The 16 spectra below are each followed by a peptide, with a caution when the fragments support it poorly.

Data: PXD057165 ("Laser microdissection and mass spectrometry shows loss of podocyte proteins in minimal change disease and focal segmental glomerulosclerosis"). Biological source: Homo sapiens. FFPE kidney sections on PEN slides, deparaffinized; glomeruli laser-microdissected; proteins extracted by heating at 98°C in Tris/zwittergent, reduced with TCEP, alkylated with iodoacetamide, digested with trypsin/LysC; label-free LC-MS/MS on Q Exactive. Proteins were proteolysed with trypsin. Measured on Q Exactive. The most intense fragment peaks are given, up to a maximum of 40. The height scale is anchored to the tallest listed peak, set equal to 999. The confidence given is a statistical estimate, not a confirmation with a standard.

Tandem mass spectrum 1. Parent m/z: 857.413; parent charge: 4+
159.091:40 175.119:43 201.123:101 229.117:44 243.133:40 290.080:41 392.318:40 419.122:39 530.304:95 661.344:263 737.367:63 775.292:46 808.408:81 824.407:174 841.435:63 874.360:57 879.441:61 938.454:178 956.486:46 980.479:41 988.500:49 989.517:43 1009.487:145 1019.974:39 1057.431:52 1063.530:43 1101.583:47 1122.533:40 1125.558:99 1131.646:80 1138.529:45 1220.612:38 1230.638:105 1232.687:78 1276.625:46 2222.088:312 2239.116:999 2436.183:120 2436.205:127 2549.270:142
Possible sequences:
1. DIC[Carbamidomethyl]EEQVNSLPGSITK[Methyl]AGDFLEANYMNLQR: 30%
2. DIC[Carbamidomethyl]EEQVNSLPGSITKAGD[Methyl]FLEANYMNLQR: 5%
Fragment assignments, assuming the first: 2239.12 [y20], 2222.09 [y20-NH3], 661.34 [y5], 938.45 [y7], 824.41 [y6], 1009.49 [y8], 201.12 [a2], 530.30 [y4], 874.36 [b7], 1057.43 [b9-H2O], 775.29 [b6], 1138.53 [y9], 229.12 [b2], 175.12 [y1], 290.08 [internal-C[Carbamidomethyl]E], 243.13 [internal-LE], 419.12 [internal-C[Carbamidomethyl]EE]

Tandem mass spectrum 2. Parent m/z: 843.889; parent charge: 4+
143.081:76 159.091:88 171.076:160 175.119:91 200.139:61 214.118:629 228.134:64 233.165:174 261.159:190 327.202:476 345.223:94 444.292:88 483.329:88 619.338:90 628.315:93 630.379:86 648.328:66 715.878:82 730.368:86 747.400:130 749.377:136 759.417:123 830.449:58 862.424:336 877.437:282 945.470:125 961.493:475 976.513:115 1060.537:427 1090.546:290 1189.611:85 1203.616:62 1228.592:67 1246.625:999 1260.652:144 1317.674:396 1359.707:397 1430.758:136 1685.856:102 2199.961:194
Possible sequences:
1. [Carbamidomethyl]-GGAFEGTLHGPFGHGYGEGAGEGIDDAEWVVAR: 15%
2. GGAFEGTLHGPFGH[Carbamidomethyl]GYGEGAGEGIDDAEWVVAR: 10%
3. GGAFEGTLH[Carbamidomethyl]GPFGHGYGEGAGEGIDDAEWVVAR: 10%
Fragment assignments, assuming the first: 2199.96 [b23], 945.47 [y8], 759.42 [y6], 345.22 [y3], 175.12 [y1], 159.09 [immonium W], 444.29 [y4], 630.38 [y5], 1228.59 [b12], 830.45 [y7]

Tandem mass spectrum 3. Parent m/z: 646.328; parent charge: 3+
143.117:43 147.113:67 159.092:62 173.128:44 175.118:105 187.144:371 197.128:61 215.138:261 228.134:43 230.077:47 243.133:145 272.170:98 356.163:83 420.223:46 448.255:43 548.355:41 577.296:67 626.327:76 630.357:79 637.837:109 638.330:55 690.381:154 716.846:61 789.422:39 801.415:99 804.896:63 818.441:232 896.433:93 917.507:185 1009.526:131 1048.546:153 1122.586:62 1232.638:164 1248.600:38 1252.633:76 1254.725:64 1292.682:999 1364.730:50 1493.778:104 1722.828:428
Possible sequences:
1. TLNDELEIIEGMK[Methyl]FDR: 60%
2. TLNDELEIIE[Methyl]GMKFDR: 15%
3. TLNDELEIIEGMKFD[Methyl]R: 10%
Fragment assignments, assuming the first: 1722.83 [y14], 187.14 [a2], 215.14 [b2], 1009.53 [y8], 175.12 [y1], 1493.78 [y12], 896.43 [y7], 626.33 [y10 2+], 804.90 [y13 2+], 1122.59 [y9], 197.13 [b2-H2O], 1364.73 [y11]

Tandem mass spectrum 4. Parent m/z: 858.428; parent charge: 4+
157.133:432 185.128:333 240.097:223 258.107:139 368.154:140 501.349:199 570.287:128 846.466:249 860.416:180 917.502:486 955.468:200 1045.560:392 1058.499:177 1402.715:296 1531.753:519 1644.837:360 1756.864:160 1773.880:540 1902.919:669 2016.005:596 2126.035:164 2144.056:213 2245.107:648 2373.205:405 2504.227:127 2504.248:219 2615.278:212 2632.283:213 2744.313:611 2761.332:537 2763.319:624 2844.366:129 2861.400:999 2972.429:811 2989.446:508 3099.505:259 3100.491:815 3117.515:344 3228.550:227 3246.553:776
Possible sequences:
1. ALEQQVEEMKTQLEELEDELQATEDAK[Methyl]LR: 85%
Mods: methylation on K27
Bonds covered: 18 of 28
Fragment assignments: 2861.40 [y24], 3100.49 [y26-NH3], 2972.43 [y25-NH3], 3246.55 [y27], 1902.92 [y16], 2245.11 [y19], 2744.31 [y23-H2O], 2016.01 [y17], 1773.88 [y15], 1531.75 [y13], 2989.45 [y25], 917.50 [y8], 157.13 [a2], 2373.21 [y20], 1045.56 [y9], 1644.84 [y14], 3117.52 [y26], 185.13 [b2], 1402.72 [y12], 3099.51 [y26-H2O], 846.47 [y7], 3228.55 [y27-H2O], 240.10 [internal-EQ-H2O], 2504.25 [y21], 2144.06 [y18], 2615.28 [y22-H2O], 501.35 [y4], 1756.86 [y15-NH3], 258.11 [internal-EQ], 2844.37 [y24-NH3], 570.29 [b5]

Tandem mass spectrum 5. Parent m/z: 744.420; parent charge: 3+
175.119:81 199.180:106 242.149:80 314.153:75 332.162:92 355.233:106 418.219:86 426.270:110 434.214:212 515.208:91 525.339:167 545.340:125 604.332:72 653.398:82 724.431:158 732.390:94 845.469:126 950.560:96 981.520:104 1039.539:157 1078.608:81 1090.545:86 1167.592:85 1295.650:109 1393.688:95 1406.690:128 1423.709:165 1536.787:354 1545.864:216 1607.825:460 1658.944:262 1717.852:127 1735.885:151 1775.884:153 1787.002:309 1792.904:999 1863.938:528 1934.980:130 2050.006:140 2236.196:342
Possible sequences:
1. MSLLQLVEILQSK[Methyl]EPAYVR: 25%
2. MSLLQLVEILQSKE[Methyl]PAYVR: 5%
3. MSLLQLVE[Methyl]ILQSKEPAYVR: 5%
Fragment assignments, assuming the first: 1787.00 [y15], 1658.94 [y14], 1545.86 [y13], 332.16 [b3], 175.12 [y1], 314.15 [b3-H2O]

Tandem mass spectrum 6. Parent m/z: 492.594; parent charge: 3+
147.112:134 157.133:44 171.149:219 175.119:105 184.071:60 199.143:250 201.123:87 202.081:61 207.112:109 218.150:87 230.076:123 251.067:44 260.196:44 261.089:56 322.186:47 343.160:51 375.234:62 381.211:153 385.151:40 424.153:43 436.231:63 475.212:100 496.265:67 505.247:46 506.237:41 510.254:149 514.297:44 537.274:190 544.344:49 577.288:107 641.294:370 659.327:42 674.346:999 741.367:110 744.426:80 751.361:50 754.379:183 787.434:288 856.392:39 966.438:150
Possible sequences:
1. GLAAGSAETLPANFR isolated at M+1: 45%
Fragment assignments: 175.12 [y1], 436.23 [y3], 322.19 [y2]

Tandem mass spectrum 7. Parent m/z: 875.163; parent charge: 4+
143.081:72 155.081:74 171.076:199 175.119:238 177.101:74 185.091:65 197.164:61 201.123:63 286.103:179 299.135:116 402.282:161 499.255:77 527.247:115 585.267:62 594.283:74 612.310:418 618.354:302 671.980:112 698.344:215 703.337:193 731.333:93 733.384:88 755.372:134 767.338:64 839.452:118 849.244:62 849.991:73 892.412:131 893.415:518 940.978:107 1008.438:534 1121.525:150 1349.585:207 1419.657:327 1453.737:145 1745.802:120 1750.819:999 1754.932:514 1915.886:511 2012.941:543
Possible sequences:
1. GFP[Oxidation]GDAGLP[Oxidation]GPP[Oxidation]GFLGPP[Oxidation]GPAGTP[Oxidation]GQIDC[Carbamidomethyl]DTDVKR: 25%
Fragment assignments: 2012.94 [y19], 1008.44 [y8], 893.42 [y7], 1915.89 [y18], 1419.66 [y12], 618.35 [y5], 175.12 [y1], 171.08 [internal-P[Oxidation]G], 703.34 [a8], 286.10 [internal-P[Oxidation]GD], 402.28 [y3], 1121.53 [y9], 1745.80 [y16], 299.14 [internal-P[Oxidation]GQ], 527.25 [internal-P[Oxidation]GQID], 731.33 [b8], 733.38 [y6], 177.10 [a2], 155.08 [internal-GP], 143.08 [internal-P[Oxidation]G-CO], 585.27 [internal-P[Oxidation]GPP[Oxidation]GF]

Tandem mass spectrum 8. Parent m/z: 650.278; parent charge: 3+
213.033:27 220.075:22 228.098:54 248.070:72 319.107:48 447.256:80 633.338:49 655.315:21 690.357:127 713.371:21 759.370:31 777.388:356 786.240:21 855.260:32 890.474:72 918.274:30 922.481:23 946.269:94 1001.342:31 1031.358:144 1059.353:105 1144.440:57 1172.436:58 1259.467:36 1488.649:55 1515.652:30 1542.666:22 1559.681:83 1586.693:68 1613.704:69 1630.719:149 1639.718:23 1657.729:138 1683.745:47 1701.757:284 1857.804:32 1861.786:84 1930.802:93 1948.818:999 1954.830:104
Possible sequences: no peptide assigned

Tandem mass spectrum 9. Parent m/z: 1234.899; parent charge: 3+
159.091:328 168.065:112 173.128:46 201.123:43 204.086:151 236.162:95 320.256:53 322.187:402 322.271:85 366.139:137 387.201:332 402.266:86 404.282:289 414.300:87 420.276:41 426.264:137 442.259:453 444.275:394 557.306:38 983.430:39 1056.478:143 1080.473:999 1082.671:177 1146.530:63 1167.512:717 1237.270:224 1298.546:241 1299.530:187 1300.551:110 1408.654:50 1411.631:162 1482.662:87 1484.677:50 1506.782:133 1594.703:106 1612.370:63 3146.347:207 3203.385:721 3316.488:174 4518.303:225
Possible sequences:
1. SLWIGYSFLMH[Carbamidomethyl]TGAGDQGGGQALMSPGSC[Carbamidomethyl]LEDFR: 30%
2. SLWIGYSFLM[Carbamidomethyl]HTGAGDQGGGQALMSPGSC[Carbamidomethyl]LEDFR: 5%
Fragment assignments, assuming the first: 1080.47 [y9], 3203.39 [y30], 1167.51 [y10], 322.19 [y2], 387.20 [b3], 159.09 [immonium W], 1298.55 [y11], 3146.35 [y29], 3316.49 [y31], 1411.63 [y12], 1482.66 [y13], 1146.53 [b22 2+], 173.13 [a2], 201.12 [b2], 983.43 [y8], 557.31 [b5]

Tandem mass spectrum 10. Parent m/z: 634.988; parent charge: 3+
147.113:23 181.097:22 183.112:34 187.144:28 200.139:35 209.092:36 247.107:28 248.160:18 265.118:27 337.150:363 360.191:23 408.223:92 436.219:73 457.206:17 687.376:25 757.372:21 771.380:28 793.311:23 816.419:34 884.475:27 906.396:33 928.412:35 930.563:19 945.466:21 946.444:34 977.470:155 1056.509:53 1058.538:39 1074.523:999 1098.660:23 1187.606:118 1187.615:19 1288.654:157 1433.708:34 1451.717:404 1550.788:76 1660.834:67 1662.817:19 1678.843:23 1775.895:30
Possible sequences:
1. K[Methyl]LEEEQIILEDQNC[Carbamidomethyl]K: 20%
2. KLEE[Methyl]EQIILEDQNC[Carbamidomethyl]K: 5%
3. KLEEE[Methyl]QIILEDQNC[Carbamidomethyl]K: 5%
4. KLE[Methyl]EEQIILEDQNC[Carbamidomethyl]K: 5%
Fragment assignments, assuming the first: 906.40 [y7], 771.38 [b6], 884.48 [b7], 147.11 [y1], 793.31 [y6]

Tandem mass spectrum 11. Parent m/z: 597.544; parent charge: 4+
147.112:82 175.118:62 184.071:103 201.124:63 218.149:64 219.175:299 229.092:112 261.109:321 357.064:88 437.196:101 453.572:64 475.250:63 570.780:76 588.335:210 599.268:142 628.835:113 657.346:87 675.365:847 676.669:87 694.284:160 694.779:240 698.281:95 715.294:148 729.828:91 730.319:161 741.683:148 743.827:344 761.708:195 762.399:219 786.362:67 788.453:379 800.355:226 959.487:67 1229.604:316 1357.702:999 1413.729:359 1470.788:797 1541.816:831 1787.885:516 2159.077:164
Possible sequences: no peptide assigned

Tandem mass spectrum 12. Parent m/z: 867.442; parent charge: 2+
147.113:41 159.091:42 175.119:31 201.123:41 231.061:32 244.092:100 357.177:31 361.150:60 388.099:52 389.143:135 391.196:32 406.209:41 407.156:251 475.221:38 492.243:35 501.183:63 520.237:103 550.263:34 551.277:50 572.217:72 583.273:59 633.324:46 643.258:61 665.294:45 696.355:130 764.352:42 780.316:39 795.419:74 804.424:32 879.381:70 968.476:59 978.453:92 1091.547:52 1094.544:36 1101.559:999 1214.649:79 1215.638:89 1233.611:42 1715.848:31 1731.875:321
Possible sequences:
1. ENYLLPEAK[Formyl]EIVC[Carbamidomethyl]K: 85%
Mods: formylation on K9 and carbamidomethylation on C13
Bonds covered: 7 of 13
Fragment assignments: 1101.56 [y9], 407.16 [b3], 389.14 [b3-H2O], 696.36 [internal-PEAK[Formyl]EI], 520.24 [b4], 244.09 [b2], 1214.65 [y10], 583.27 [internal-PEAK[Formyl]E], 551.28 [y9 2+], 633.32 [b5], 147.11 [y1], 406.21 [y3], 492.24 [a4], 391.20 [internal-NYL], 804.42 [y6], 357.18 [internal-EAK[Formyl]]

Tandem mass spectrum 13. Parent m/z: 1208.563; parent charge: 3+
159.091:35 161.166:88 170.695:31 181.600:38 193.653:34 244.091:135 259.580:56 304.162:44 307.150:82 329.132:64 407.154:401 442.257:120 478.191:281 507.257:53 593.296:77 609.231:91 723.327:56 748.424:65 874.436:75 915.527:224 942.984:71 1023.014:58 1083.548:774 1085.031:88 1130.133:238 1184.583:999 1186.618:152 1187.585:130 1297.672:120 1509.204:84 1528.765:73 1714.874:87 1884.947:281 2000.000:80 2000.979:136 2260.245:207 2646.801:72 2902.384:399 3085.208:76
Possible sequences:
1. NEYAMIGNNMITC[Carbamidomethyl]IN[Deamidated]GIWTELPMC[Carbamidomethyl]VATHQLK: 30%
2. NEYAMIGN[Deamidated]NMITC[Carbamidomethyl]INGIWTELPMC[Carbamidomethyl]VATHQLK: 10%
3. NEYAMIGNN[Deamidated]MITC[Carbamidomethyl]INGIWTELPMC[Carbamidomethyl]VATHQLK: 5%
Fragment assignments, assuming the first: 1184.58 [y10], 407.15 [b3], 2902.38 [y25], 478.19 [b4], 244.09 [b2], 1297.67 [y11], 609.23 [b5], 159.09 [immonium W]

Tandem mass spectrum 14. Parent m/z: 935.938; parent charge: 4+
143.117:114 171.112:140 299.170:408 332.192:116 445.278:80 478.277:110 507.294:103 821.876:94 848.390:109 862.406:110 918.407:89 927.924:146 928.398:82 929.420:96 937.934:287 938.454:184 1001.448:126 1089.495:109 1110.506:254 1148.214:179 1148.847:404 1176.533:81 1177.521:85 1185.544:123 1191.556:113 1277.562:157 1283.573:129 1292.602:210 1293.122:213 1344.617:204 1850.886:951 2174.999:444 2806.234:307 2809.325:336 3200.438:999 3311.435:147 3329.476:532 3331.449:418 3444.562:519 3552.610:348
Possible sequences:
1. VAQLEAQC[Carbamidomethyl]QEPC[Carbamidomethyl]KDTVQIHDITGK[Formyl]DC[Carbamidomethyl]QDIANK: 35%
Fragment assignments: 3200.44 [y27], 3329.48 [y28], 299.17 [b3], 3552.61 [y30-H2O], 1110.51 [y28 3+], 1292.60 [y22 2+], 1277.56 [y11], 3311.44 [y28-H2O], 171.11 [b2], 332.19 [y3], 143.12 [a2], 478.28 [internal-VQIH], 848.39 [y7], 929.42 [b16 2+], 821.88 [y14 2+], 1176.53 [y10], 445.28 [y4]

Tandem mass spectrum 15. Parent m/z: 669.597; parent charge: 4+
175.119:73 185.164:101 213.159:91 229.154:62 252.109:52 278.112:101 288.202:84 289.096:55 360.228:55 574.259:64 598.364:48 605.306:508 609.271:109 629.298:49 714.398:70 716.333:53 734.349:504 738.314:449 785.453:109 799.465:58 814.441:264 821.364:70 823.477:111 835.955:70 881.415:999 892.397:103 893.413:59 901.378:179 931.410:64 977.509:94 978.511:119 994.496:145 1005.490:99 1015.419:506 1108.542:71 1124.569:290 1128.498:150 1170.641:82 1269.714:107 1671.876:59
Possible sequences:
1. SK[Methyl]EEAFDAIC[Carbamidomethyl]QLVAGKEPANVGVTK: 25%
2. SKEE[Methyl]AFDAIC[Carbamidomethyl]QLVAGKEPANVGVTK: 5%
3. SKE[Methyl]EAFDAIC[Carbamidomethyl]QLVAGKEPANVGVTK: 5%
Fragment assignments, assuming the first: 994.50 [b18 2+], 785.45 [y8], 1269.71 [y13], 892.40 [b8], 1005.49 [b9], 1170.64 [y12], 835.96 [y16 2+], 821.36 [b7], 574.26 [b10-H2O 2+]

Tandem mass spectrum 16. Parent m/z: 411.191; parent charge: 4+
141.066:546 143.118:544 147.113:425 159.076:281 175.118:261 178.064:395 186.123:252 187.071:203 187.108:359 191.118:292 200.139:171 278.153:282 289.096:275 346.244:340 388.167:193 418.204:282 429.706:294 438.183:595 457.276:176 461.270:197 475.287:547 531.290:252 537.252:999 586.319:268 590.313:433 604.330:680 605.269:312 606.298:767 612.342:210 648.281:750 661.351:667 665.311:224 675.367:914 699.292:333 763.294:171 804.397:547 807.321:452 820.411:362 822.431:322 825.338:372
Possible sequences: unassigned